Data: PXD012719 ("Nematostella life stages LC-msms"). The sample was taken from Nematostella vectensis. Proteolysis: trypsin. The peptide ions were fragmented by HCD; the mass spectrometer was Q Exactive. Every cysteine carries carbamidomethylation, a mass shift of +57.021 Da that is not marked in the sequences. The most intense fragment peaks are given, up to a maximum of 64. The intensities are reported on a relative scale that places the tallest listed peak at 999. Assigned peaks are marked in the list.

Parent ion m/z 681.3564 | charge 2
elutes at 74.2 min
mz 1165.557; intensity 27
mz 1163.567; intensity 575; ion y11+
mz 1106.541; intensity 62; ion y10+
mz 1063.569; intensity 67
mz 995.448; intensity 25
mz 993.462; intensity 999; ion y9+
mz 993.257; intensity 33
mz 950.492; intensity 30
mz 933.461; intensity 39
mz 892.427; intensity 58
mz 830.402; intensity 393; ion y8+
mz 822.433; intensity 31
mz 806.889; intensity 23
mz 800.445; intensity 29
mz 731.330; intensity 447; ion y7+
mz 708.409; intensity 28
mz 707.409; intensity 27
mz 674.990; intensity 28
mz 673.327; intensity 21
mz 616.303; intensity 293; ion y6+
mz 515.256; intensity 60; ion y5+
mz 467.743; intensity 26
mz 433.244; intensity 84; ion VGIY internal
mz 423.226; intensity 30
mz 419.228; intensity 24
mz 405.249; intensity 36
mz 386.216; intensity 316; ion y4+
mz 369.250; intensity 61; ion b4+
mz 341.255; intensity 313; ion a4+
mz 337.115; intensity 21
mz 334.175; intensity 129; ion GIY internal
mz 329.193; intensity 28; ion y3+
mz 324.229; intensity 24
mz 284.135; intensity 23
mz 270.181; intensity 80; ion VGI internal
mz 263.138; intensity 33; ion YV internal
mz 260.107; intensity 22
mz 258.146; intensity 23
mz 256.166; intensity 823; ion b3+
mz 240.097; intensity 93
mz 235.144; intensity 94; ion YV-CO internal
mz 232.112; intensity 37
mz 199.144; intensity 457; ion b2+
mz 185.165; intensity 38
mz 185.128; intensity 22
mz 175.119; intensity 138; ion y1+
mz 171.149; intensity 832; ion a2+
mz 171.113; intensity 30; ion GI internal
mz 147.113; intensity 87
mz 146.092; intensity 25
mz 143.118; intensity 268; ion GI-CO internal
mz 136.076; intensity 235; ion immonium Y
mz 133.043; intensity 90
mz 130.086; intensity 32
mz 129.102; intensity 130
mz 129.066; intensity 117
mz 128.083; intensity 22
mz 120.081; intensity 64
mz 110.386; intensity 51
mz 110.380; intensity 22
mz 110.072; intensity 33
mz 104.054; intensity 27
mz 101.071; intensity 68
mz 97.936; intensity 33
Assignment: VVGIYVDTEGPGR 99%
PTMs: none | Chemical formula: C60H96N16O20 | Calculated mass: 1360.6987 Da | Error: -0.3 ppm | Explained intensity: 80% | Bond coverage: 10 of 12 | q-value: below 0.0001 | Protein match: DNA replication licensing factor MCM5 (NEMVEDRAFT_v1g238608, A7RIT1) | Residues: 292-304 | Observed mass: 1360.698 Da | Stretches of unproven order: P11-G12